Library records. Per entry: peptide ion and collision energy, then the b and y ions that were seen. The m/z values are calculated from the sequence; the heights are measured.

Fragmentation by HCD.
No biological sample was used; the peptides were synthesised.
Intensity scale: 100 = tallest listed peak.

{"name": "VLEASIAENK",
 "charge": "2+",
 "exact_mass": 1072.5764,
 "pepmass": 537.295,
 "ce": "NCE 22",
 "msms": [[147.113, 2, "y1"], [213.160, 78, "b2"], [261.156, 6, "y2"], [342.202, 18, "b3"], [390.198, 6, "y3"], [413.239, 9, "b4"], [431.219, 7, "y8(2+)"], [461.235, 16, "y4"], [487.761, 12, "y9(2+)"], [500.271, 4, "b5"], [574.320, 9, "y5"], [613.356, 2, "b6"], [661.352, 22, "y6"], [684.393, 2, "b7"], [732.389, 35, "y7"], [861.431, 100, "y8"], [974.515, 10, "y9"]]}

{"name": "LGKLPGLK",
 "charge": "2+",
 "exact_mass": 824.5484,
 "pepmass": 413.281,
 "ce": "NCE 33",
 "msms": [[147.113, 34, "y1"], [171.113, 8, "b2"], [260.197, 10, "y2"], [299.208, 10, "b3"], [317.218, 9, "y3"], [328.229, 9, "y6(2+)"], [356.739, 20, "y7(2+)"], [412.292, 15, "b4"], [414.271, 100, "y4"], [509.345, 7, "b5"], [527.355, 34, "y5"], [566.366, 18, "b6"], [655.450, 10, "y6"], [679.450, 4, "b7"], [712.472, 55, "y7"]]}

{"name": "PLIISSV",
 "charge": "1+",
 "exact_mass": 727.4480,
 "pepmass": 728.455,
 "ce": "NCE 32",
 "msms": [[205.118, 5, "y2"], [211.144, 97, "b2"], [292.150, 6, "y3"], [324.228, 100, "b3"], [405.234, 3, "y4"], [437.312, 17, "b4"], [518.318, 2, "y5"], [524.344, 9, "b5"], [611.376, 2, "b6"]]}

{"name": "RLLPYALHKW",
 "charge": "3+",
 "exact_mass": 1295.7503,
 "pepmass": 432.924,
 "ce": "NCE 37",
 "msms": [[205.097, 1, "y1"], [235.629, 2, "y3(2+)"], [270.192, 20, "b2"], [292.171, 1, "y4(2+)"], [333.192, 13, "y2"], [383.277, 100, "b3"], [470.251, 11, "y3"], [480.329, 2, "b4"], [583.335, 2, "y4"], [643.393, 11, "b5"], [654.372, 4, "y5"], [714.430, 6, "b6"], [817.436, 1, "y6"], [827.514, 2, "b7"]]}

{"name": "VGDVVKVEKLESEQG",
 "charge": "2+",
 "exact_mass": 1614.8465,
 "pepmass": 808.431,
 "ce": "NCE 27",
 "msms": [[157.097, 5, "b2"], [204.098, 50, "y2"], [272.124, 72, "b3"], [333.140, 8, "y3"], [371.193, 100, "b4"], [420.173, 15, "y4"], [470.261, 46, "b5"], [549.215, 12, "y5"], [573.804, 8, "y10(2+)"], [598.356, 17, "b6"], [598.848, 8, "b11(2+)"], [623.338, 9, "y11(2+)"], [642.364, 5, "b12(2+)"], [662.299, 8, "y6"], [672.872, 17, "y12(2+)"], [697.424, 40, "b7"], [706.885, 26, "b13(2+)"], [730.386, 10, "y13(2+)"], [758.896, 13, "y14(2+)"], [770.914, 56, "b14(2+)"], [790.394, 25, "y7"], [826.467, 33, "b8"], [919.437, 32, "y8"], [954.562, 10, "b9"], [1018.505, 44, "y9"], [1067.646, 26, "b10"], [1146.600, 56, "y10"], [1196.688, 32, "b11"], [1245.668, 26, "y11"], [1283.721, 9, "b12"], [1412.763, 19, "b13"]]}

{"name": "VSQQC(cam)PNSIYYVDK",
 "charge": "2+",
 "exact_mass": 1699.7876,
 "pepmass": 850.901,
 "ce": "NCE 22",
 "msms": [[262.140, 23, "y2"], [361.208, 17, "y3"], [443.225, 20, "b4"], [524.271, 23, "y4"], [603.255, 36, "b5"], [687.335, 24, "y5"], [693.822, 14, "y11(2+)"], [700.308, 6, "b6"], [757.851, 31, "y12(2+)"], [800.419, 6, "y6"], [801.367, 25, "y13(2+)"], [887.451, 9, "y7"], [1014.467, 11, "b9"], [1098.547, 100, "y9"], [1258.577, 53, "y10"], [1340.594, 9, "b11"], [1386.636, 18, "y11"], [1439.662, 11, "b12"]]}

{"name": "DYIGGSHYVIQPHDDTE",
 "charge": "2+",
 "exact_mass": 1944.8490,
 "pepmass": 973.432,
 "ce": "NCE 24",
 "msms": [[249.108, 2, "y2"], [279.098, 9, "b2"], [392.182, 3, "b3"], [449.203, 1, "b4"], [506.225, 2, "b5"], [527.246, 2, "y9(2+)"], [593.257, 2, "b6"], [616.221, 13, "y5"], [677.307, 6, "y11(2+)"], [713.274, 100, "y6"], [730.315, 10, "b7"], [734.354, 14, "b13(2+)"], [749.334, 5, "y13(2+)"], [777.845, 24, "y14(2+)"], [791.868, 19, "b14(2+)"], [834.387, 20, "y15(2+)"], [841.332, 26, "y7"], [849.381, 31, "b15(2+)"], [893.379, 17, "b8"], [899.905, 30, "b16(2+)"], [915.918, 18, "y16(2+)"], [954.416, 15, "y8"], [992.447, 23, "b9"], [1053.485, 10, "y9"], [1105.531, 32, "b10"], [1216.548, 5, "y10"], [1233.590, 50, "b11"], [1353.607, 2, "y11"]]}

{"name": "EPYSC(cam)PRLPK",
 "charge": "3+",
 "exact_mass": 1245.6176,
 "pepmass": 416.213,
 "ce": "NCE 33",
 "msms": [[147.113, 8, "y1"], [244.166, 18, "y2"], [305.705, 14, "y5(2+)"], [357.250, 3, "y3"], [385.721, 28, "y6(2+)"], [429.237, 41, "y7(2+)"], [510.768, 29, "y8(2+)"], [513.351, 3, "y4"], [559.295, 1, "y9(2+)"], [610.404, 100, "y5"], [770.434, 18, "y6"], [857.466, 24, "y7"], [1020.530, 1, "y8"]]}

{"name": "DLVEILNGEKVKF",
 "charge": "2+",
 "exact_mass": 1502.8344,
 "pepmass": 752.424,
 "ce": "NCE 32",
 "msms": [[166.086, 4, "y1"], [229.118, 100, "b2"], [294.181, 22, "y2"], [328.187, 40, "b3"], [393.250, 4, "y3"], [457.229, 49, "b4"], [467.771, 2, "y8(2+)"], [521.345, 9, "y4"], [524.313, 4, "y9(2+)"], [570.313, 16, "b5"], [588.835, 5, "y10(2+)"], [638.369, 10, "y11(2+)"], [650.387, 2, "y5"], [683.397, 4, "b6"], [707.409, 11, "y6"], [821.452, 24, "y7"], [854.462, 1, "b8"], [934.536, 32, "y8"], [1047.620, 19, "y9"], [1176.662, 23, "y10"], [1210.668, 7, "b11"], [1275.731, 6, "y11"]]}

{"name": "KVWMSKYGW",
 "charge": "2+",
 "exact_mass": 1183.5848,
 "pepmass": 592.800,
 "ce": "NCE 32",
 "msms": [[205.097, 33, "y1"], [228.171, 26, "b2"], [262.119, 31, "y2"], [414.250, 8, "b3"], [425.182, 10, "y3"], [490.755, 5, "b8(2+)"], [545.290, 5, "b4"], [553.277, 31, "y4"], [632.323, 8, "b5"], [640.309, 59, "y5"], [760.417, 8, "b6"], [771.349, 44, "y6"], [923.481, 8, "b7"], [957.429, 100, "y7"], [980.502, 8, "b8"], [1056.497, 26, "y8"]]}

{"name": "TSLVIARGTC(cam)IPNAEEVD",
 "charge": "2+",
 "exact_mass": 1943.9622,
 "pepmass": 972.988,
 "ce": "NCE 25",
 "msms": [[134.045, 3, "y1"], [233.113, 5, "y2"], [302.171, 4, "b3"], [362.156, 2, "y3"], [401.239, 5, "b4"], [491.198, 2, "y4"], [514.324, 1, "b5"], [562.235, 1, "y5"], [586.826, 1, "b11(2+)"], [692.374, 3, "b13(2+)"], [727.893, 9, "b14(2+)"], [741.462, 6, "b7"], [773.331, 45, "y7"], [792.414, 7, "b15(2+)"], [798.483, 1, "b8"], [856.935, 11, "b16(2+)"], [886.415, 5, "y8"], [899.531, 6, "b9"], [906.470, 3, "b17(2+)"], [1059.562, 11, "b10"], [1172.646, 100, "b11"], [1360.616, 1, "y12"], [1383.741, 4, "b13"], [1431.653, 4, "y13"], [1454.778, 4, "b14"], [1544.737, 2, "y14"], [1583.821, 5, "b15"], [1712.864, 1, "b16"]]}

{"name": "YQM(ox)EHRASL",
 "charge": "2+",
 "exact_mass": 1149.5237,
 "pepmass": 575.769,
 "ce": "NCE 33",
 "msms": [[132.102, 4, "y1"], [219.134, 7, "y2"], [292.129, 70, "b2"], [430.208, 18, "y7(2+)"], [431.187, 15, "b6(2+)"], [439.165, 11, "b3"], [446.272, 36, "y4"], [466.706, 8, "b7(2+)"], [494.237, 21, "y8(2+)"], [510.222, 18, "b8(2+)"], [583.331, 75, "y5"], [712.374, 56, "y6"], [859.409, 100, "y7"], [987.468, 8, "y8"]]}